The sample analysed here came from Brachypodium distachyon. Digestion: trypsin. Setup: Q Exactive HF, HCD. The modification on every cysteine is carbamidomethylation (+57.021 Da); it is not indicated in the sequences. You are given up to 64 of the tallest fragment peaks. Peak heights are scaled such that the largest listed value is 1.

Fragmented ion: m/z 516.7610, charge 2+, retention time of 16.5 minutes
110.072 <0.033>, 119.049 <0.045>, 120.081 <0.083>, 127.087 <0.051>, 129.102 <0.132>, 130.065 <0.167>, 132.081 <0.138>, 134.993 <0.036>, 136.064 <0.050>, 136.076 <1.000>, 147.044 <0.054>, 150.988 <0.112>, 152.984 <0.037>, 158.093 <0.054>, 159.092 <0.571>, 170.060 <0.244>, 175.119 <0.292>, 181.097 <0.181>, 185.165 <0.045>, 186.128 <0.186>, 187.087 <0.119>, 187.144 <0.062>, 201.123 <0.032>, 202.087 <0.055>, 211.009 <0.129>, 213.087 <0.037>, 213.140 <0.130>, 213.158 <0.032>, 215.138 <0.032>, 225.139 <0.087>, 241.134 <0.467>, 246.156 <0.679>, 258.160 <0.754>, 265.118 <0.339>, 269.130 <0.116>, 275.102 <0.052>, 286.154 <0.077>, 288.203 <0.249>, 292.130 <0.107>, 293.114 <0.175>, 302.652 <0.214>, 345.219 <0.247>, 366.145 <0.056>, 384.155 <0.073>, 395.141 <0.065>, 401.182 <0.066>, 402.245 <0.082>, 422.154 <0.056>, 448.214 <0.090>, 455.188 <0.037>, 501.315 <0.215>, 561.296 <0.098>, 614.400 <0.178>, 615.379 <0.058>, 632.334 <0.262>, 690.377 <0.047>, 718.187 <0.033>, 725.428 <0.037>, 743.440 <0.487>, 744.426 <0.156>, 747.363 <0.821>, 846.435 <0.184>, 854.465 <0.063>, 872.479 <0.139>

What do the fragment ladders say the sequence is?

For precursor m/z 516.7610 and charge 2+: neutral mass 1031.507 Da.

Reading the y ions from the C-terminus, with water plus a proton (19.018) as the start:
y1 175.119: +156.101 = R
y2 246.156: +71.037 = A
y4 448.214: +202.058 = perhaps A + M, or D + S (order unknown)
y5 561.296: +113.082 = L/I
y6 632.334: +71.038 = A
y7 747.363: +115.029 = D
y8 846.435: +99.072 = V
Remaining mass between the last y ion and MH+: 186.08 = W

b series, reading in from the N-terminus, initial value a proton (1.007):
b2 286.154: +285.147 = perhaps E + R, or V + W (order unknown)
b3 401.182: +115.028 = D

These singly charged ions give only part of the sequence: WVDAL(202.058 Da)AR. Each L may be isoleucine.

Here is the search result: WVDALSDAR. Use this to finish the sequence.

202.058: SD, 202.059 by calculation
Total: 1031.504 Da calculated, 1031.507 Da from the precursor.

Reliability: 0.99
Annotation: y1 = 175.119, y2 = 246.156, y4 = 448.214, y5 = 561.296, y6 = 632.334, y7 = 747.363, y8 = 846.435, b2 = 286.154, b3 = 401.182, y1-NH3 = 158.093, a2 = 258.160, imm. W = 159.092